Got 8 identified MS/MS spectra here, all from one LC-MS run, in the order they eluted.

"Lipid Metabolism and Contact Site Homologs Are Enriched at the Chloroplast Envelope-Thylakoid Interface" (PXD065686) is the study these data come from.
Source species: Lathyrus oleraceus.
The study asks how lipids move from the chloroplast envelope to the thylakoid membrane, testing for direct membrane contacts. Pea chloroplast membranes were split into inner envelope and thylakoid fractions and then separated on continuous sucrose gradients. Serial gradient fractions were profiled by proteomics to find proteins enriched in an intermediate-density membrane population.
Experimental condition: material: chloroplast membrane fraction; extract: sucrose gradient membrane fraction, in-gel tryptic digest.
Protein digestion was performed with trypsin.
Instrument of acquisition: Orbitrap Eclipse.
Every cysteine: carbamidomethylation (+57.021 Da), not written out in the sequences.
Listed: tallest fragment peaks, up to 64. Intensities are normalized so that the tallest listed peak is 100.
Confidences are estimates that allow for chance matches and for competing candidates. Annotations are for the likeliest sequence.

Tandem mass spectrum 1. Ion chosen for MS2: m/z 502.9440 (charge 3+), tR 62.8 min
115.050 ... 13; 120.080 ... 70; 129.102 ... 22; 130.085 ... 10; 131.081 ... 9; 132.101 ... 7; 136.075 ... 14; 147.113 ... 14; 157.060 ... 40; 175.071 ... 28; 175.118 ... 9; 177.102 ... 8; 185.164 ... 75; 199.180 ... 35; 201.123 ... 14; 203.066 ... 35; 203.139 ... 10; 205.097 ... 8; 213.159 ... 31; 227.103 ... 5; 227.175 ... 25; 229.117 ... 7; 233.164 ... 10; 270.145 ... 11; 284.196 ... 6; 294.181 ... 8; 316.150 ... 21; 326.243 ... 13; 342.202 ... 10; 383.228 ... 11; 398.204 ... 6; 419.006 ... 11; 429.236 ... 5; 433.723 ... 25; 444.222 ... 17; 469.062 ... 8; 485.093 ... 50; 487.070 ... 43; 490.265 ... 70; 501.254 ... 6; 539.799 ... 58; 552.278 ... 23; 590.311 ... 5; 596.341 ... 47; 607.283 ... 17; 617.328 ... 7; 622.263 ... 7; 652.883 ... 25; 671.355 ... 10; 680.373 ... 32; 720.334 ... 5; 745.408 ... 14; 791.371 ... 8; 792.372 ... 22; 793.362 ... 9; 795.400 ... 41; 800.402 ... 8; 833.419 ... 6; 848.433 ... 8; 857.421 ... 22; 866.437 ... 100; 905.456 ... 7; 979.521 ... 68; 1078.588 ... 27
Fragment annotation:
- 147.113: y1
- 294.181: y2
- 552.278: y5
- 680.373: y6
- 795.400: y7
- 398.204: y7++
- 866.437: y8
- 433.723: y8++
- 979.521: y9
- 490.265: y9++
- 1078.588: y10
- 539.799: y10++
- 596.341: y11++
- 652.883: y12++
- 203.066: b2
- 316.150: b3
- 429.236: b4
- 129.102: y1-H2O
- 130.085: y1-NH3
- 848.433: y8-H2O
- 175.071: a2
- 185.164: internal LV-CO
- 199.180: internal LL-CO
- 201.123: internal DL-CO
- 213.159: internal LV
- 227.175: internal LL
- 229.117: internal DL
- 284.196: internal VIA
- 326.243: internal LLV
- 342.202: internal DLL
- 120.080: F immonium
Best hit: SDLLVIADKGNSFK
Posterior probability: 0.99
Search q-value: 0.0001 | Protein: Plastid transcriptionally active 6 (KIW84_052575, A0A9D5AFF5) | Observed mass: 1505.810 Da

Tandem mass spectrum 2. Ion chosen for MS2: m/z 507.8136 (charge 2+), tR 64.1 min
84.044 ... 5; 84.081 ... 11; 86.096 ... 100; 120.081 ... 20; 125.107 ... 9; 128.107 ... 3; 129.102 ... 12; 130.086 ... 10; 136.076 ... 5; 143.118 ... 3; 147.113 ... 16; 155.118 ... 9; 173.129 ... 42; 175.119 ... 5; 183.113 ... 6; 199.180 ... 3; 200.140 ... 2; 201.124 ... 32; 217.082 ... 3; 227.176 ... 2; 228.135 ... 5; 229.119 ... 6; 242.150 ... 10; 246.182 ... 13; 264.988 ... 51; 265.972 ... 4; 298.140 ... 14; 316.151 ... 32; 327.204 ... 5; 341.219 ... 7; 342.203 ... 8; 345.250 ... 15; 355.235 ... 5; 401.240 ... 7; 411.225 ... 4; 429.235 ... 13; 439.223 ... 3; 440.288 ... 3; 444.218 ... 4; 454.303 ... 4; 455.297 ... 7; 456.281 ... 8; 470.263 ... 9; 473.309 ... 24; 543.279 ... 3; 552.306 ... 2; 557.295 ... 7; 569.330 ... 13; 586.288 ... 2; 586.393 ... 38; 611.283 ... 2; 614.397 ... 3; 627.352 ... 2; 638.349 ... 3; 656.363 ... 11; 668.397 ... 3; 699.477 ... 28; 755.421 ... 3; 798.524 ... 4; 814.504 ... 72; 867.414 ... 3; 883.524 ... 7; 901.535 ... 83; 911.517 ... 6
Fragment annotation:
- 147.113: y1
- 246.182: y2
- 345.250: y3
- 473.309: y4
- 586.393: y5
- 699.477: y6
- 814.504: y7
- 901.535: y8
- 201.124: b2
- 316.151: b3
- 429.235: b4
- 129.102: y1-H2O
- 130.086: y1-NH3
- 455.297: y4-H2O
- 456.281: y4-NH3
- 883.524: y8-H2O
- 183.113: b2-H2O
- 298.140: b3-H2O
- 411.225: b4-H2O
- 173.129: a2
- 401.240: a4
- 199.180: internal LI-CO
- 200.140: internal QV-CO
- 227.176: internal LI
- 228.135: internal QV
- 229.119: internal DL
- 242.150: internal IQ
- 327.204: internal QVV
- 341.219: internal IQV
- 342.203: internal DLI
- 355.235: internal LIQ
- 440.288: internal IQVV
- 454.303: internal LIQV
- 470.263: internal DLIQ
- 84.044: Q-NH3 immonium
- 84.081: K-NH3 immonium
- 86.096: L/I immonium
Best hit: LSDLIQVVK
Posterior probability: 0.99
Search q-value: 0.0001 | Protein: Thioredoxin domain-containing protein (KIW84_065177, A0A9D4WDL6) | Observed mass: 1013.613 Da

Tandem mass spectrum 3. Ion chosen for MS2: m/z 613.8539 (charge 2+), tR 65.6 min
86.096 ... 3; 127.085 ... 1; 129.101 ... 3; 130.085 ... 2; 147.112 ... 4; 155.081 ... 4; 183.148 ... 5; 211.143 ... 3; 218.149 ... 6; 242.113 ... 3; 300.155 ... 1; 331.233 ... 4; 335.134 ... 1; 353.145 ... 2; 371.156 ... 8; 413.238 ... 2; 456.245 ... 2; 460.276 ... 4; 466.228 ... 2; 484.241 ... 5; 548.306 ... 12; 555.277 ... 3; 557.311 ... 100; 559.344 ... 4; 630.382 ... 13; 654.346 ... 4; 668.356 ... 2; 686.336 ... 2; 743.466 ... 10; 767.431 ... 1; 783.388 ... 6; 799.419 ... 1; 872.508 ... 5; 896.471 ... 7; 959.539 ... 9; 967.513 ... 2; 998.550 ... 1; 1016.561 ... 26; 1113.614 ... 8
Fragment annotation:
- 147.112: y1
- 218.149: y2
- 331.233: y3
- 460.276: y4
- 559.344: y5
- 630.382: y6
- 743.466: y7
- 872.508: y8
- 959.539: y9
- 1016.561: y10
- 1113.614: y11
- 557.311: y11++
- 211.143: b2
- 484.241: b5
- 668.356: b7
- 767.431: b8
- 896.471: b9
- 129.101: y1-H2O
- 130.085: y1-NH3
- 998.550: y10-H2O
- 548.306: y11-H2O++
- 466.228: b5-H2O
- 183.148: a2
- 456.245: a5
- 127.085: internal PG-CO
- 155.081: internal PG
- 242.113: internal PGS
- 300.155: internal AVE
- 371.156: internal PGSE
- 413.238: internal EIAV
- 555.277: internal PGSEIA
- 86.096: L/I immonium
Best hit: IPGSEIAVEIAK
Posterior probability: 0.99
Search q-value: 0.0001 | Observed mass: 1225.693 Da

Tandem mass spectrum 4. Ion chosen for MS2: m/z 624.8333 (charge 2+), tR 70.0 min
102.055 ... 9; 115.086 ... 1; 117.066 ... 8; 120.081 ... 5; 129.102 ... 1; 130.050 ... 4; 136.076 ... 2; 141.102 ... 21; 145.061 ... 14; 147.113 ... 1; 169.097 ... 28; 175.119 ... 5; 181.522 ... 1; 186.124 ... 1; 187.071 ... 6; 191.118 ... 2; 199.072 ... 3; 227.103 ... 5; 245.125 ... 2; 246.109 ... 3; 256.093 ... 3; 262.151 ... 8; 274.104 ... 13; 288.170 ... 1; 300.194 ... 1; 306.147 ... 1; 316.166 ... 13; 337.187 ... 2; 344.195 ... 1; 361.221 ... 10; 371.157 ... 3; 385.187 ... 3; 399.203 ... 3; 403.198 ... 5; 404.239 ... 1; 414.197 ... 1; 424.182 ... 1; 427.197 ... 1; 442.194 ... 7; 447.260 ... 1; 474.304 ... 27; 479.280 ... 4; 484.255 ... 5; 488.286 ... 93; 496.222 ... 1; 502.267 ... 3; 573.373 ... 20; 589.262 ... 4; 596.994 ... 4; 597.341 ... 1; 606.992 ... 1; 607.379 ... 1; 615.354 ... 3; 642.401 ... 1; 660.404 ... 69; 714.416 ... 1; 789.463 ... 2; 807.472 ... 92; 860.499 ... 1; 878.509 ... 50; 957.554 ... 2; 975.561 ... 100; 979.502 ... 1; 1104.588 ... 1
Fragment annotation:
- 175.119: y1
- 262.151: y2
- 361.221: y3
- 474.304: y4
- 573.373: y5
- 660.404: y6
- 807.472: y7
- 404.239: y7++
- 878.509: y8
- 975.561: y9
- 488.286: y9++
- 145.061: b2
- 274.104: b3
- 371.157: b4
- 442.194: b5
- 589.262: b6
- 245.125: y2-NH3
- 344.195: y3-NH3
- 642.401: y6-H2O
- 789.463: y7-H2O
- 860.499: y8-H2O
- 957.554: y9-H2O
- 479.280: y9-H2O++
- 256.093: b3-H2O
- 424.182: b5-H2O
- 117.066: a2
- 246.109: a3
- 414.197: a5
- 141.102: internal PA-CO
- 169.097: internal PA
- 187.071: internal GE
- 227.103: internal EP
- 300.194: internal SVL
- 306.147: internal AFS
- 316.166: internal PAF
- 403.198: internal PAFS
- 447.260: internal FSVL
- 502.267: internal PAFSV
- 615.354: internal PAFSVL
- 102.055: E immonium
- 120.081: F immonium
Best hit: SGEPAFSVLVSR
Posterior probability: 0.99
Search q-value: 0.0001 | Observed mass: 1247.652 Da

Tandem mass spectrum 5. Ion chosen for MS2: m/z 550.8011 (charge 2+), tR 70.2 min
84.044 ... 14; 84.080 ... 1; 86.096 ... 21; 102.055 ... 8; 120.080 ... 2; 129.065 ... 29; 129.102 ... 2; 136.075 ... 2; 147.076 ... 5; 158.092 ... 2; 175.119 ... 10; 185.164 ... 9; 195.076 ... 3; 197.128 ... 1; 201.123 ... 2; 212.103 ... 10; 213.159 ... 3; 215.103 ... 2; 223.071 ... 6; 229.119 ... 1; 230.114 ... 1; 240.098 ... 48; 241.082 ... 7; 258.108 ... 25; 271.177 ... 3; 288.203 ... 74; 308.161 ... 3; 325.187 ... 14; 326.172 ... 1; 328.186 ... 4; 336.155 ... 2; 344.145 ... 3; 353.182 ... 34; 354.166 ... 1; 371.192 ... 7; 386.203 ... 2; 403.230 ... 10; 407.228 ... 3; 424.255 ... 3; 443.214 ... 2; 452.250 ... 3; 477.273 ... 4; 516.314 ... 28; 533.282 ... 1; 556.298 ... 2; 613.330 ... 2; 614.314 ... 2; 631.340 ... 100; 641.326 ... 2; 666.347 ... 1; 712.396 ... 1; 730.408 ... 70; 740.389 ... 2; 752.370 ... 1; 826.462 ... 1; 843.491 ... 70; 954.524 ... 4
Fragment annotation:
- 175.119: y1
- 288.203: y2
- 403.230: y3
- 516.314: y4
- 631.340: y5
- 730.408: y6
- 843.491: y7
- 258.108: b2
- 371.192: b3
- 158.092: y1-NH3
- 271.177: y2-NH3
- 386.203: y3-NH3
- 613.330: y5-H2O
- 614.314: y5-NH3
- 712.396: y6-H2O
- 826.462: y7-NH3
- 954.524: y8-NH3
- 477.273: y8-H2O++
- 240.098: b2-H2O
- 241.082: b2-NH3
- 353.182: b3-H2O
- 354.166: b3-NH3
- 452.250: b4-H2O
- 102.055: a1
- 230.114: a2
- 185.164: internal LV-CO
- 201.123: internal DL-CO
- 213.159: internal LV
- 215.103: internal VD
- 229.119: internal DL
- 328.186: internal LVD
- 344.145: internal DLD
- 443.214: internal VDLD
- 84.044: E-H2O immonium
- 86.096: L/I immonium
Best hit: EQLVDLDLR
Posterior probability: 0.99
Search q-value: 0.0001 | Protein: DNA-directed RNA polymerase subunit beta' (rpoC1, A0A0F6NFZ7) | Observed mass: 1099.588 Da

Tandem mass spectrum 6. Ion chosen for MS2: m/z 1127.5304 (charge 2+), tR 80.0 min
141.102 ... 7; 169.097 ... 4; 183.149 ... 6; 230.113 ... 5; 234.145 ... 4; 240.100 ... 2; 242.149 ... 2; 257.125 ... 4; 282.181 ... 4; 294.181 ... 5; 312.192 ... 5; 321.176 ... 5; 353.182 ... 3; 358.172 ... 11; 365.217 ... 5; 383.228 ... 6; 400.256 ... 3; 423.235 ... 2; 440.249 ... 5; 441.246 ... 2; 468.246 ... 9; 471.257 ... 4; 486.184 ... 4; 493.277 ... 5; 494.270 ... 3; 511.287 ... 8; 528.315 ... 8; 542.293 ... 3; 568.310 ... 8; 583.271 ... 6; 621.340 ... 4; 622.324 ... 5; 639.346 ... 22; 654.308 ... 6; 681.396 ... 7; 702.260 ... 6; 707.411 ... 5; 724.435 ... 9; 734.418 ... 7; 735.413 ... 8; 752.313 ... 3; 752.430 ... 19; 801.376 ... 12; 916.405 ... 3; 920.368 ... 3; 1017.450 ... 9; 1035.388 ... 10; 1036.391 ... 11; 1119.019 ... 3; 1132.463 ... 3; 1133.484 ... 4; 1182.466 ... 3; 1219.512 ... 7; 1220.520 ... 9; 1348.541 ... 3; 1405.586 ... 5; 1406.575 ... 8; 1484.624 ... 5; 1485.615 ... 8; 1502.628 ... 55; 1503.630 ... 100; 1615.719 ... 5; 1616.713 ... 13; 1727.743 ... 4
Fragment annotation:
- 234.145: y2
- 321.176: y3
- 468.246: y4
- 583.271: y5
- 654.308: y6
- 801.376: y7
- 916.405: y8
- 1017.450: y9
- 1219.512: y11
- 1348.541: y12
- 1405.586: y13
- 1502.628: y14
- 1615.719: y15
- 169.097: b2
- 282.181: b3
- 383.228: b4
- 511.287: b5
- 639.346: b6
- 752.430: b7
- 1484.624: y14-H2O
- 365.217: b4-H2O
- 493.277: b5-H2O
- 621.340: b6-H2O
- 622.324: b6-NH3
- 734.418: b7-H2O
- 141.102: a2
- 724.435: a7
- 1119.019: p-NH3++
- 230.113: internal TQ
- 242.149: internal QL
- 257.125: internal QQ
- 294.181: internal PIT-H2O
- 312.192: internal PIT
- 358.172: internal TQQ
- 440.249: internal PITQ
- 471.257: internal ITQQ
- 486.184: internal PGESD
- 568.310: internal PITQQ
- 681.396: internal PITQQL
- 1220.520: y11 isotope
- 1485.615: y14-H2O isotope
Best hit: APITQQLPGESDTDFADFSSK
Posterior probability: 0.99
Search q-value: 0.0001 | Protein: Chloroplast stem-loop binding protein of 41 kDa b (KIW84_030679, A0A9D4XT18) | Observed mass: 2253.046 Da

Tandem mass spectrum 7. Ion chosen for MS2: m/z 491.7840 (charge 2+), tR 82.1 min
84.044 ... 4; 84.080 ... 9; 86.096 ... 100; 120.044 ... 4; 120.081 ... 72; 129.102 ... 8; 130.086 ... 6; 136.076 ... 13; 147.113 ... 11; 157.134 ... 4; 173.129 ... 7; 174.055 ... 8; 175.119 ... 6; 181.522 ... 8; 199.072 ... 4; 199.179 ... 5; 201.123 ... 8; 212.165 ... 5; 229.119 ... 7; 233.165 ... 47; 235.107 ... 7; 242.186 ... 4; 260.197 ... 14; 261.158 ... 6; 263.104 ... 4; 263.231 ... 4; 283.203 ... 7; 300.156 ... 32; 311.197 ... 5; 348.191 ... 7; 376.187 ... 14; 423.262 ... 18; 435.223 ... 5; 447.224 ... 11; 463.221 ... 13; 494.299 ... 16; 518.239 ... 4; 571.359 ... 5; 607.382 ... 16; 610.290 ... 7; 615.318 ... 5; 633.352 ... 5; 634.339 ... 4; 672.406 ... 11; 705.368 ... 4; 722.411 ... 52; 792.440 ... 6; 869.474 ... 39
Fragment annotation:
- 147.113: y1
- 260.197: y2
- 423.262: y3
- 494.299: y4
- 607.382: y5
- 722.411: y6
- 869.474: y7
- 261.158: b2
- 376.187: b3
- 129.102: y1-H2O
- 130.086: y1-NH3
- 242.186: y2-H2O
- 705.368: b6-H2O
- 233.165: a2
- 348.191: a3
- 201.123: internal DL-CO
- 229.119: internal DL
- 235.107: internal AY
- 263.104: internal FD
- 300.156: internal DLA
- 447.224: internal FDLA
- 463.221: internal DLAY
- 84.080: K-NH3 immonium
- 86.096: L/I immonium
- 120.081: F immonium
- 136.076: Y immonium
Best hit: IFDLAYLK
Posterior probability: 0.99
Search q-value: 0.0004 | Protein: Inactive ATP-dependent zinc metalloprotease FTSHI 5 (KIW84_063900, A0A9D4WB26) | Observed mass: 981.553 Da

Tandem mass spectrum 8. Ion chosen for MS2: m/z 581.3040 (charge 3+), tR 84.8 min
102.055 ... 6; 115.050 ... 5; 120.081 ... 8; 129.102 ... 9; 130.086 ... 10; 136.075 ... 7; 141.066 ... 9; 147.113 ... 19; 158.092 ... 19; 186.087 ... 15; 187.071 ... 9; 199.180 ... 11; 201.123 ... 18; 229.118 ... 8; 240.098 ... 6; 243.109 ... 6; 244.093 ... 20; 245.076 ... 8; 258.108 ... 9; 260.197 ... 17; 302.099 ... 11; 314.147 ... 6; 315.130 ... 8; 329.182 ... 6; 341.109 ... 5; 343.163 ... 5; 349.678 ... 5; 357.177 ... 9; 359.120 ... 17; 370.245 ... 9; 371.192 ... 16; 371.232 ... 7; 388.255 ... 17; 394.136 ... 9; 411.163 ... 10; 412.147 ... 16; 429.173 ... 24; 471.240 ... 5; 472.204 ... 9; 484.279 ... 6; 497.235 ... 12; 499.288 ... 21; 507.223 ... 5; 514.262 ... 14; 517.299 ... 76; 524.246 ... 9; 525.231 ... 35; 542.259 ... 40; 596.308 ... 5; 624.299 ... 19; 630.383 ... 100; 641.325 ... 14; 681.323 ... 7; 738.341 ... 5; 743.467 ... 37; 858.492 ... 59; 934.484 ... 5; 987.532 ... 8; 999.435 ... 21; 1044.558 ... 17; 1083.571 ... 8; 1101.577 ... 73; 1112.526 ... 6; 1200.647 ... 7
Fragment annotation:
- 147.113: y1
- 260.197: y2
- 388.255: y3
- 517.299: y4
- 630.383: y5
- 743.467: y6
- 858.492: y7
- 987.532: y8
- 1044.558: y9
- 1101.577: y10
- 1200.647: y11
- 186.087: b2
- 243.109: b3
- 314.147: b4
- 429.173: b5
- 542.259: b6
- 641.325: b7
- 999.435: b11
- 1112.526: b12
- 129.102: y1-H2O
- 130.086: y1-NH3
- 370.245: y3-H2O
- 371.232: y3-NH3
- 499.288: y4-H2O
- 1083.571: y10-H2O
- 411.163: b5-H2O
- 412.147: b5-NH3
- 524.246: b6-H2O
- 525.231: b6-NH3
- 624.299: b7-NH3
- 681.323: b8-NH3
- 738.341: b9-NH3
- 158.092: a2
- 514.262: a6
- 115.050: internal GG
- 187.071: internal AD
- 201.123: internal DL-CO
- 229.118: internal DL
- 240.098: internal EQ-H2O
- 244.093: internal GAD
- 245.076: internal ED
- 258.108: internal EQ
- 302.099: internal GED
- 315.130: internal AGAD
- 343.163: internal VGGE
- 357.177: internal GADL
- 359.120: internal GGED
- 371.192: internal IEQ
- 484.279: internal LIEQ
- 102.055: E immonium
Best hit: NAGADLVGGEDLIEQIK
Posterior probability: 0.99
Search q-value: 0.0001 | Observed mass: 1740.890 Da